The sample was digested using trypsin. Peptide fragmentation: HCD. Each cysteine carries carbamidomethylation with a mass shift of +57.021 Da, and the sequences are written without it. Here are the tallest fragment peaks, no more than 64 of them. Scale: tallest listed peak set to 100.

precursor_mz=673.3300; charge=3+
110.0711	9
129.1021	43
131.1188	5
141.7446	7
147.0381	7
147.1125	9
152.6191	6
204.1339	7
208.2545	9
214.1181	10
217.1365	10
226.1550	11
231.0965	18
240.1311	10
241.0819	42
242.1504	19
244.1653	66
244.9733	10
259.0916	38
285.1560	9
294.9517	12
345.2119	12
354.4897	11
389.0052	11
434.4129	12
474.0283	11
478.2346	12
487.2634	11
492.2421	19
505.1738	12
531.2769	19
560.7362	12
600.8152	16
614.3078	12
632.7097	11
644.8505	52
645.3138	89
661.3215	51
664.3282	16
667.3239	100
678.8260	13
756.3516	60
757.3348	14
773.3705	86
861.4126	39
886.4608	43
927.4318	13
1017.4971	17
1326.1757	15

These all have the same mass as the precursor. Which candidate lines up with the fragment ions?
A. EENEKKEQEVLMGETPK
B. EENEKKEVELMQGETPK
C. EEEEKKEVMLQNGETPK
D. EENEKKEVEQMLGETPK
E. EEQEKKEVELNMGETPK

Answer: C

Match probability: 99%
Peaks accounted for: 129.1021: y1-H2O; 147.1125: y1; 226.1550: y2-H2O; 231.0965: a2; 241.0819: b2-H2O; 242.1504: int(LQ); 244.1653: y2; 259.0916: b2; 345.2119: y3; 492.2421: b8-H2O++; 531.2769: y5; 645.3138: y6; 667.3239: precursor-H2O+++; 678.8260: b11-NH3++; 773.3705: b6; 886.4608: y8; 927.4318: b16-H2O++; 1017.4971: y9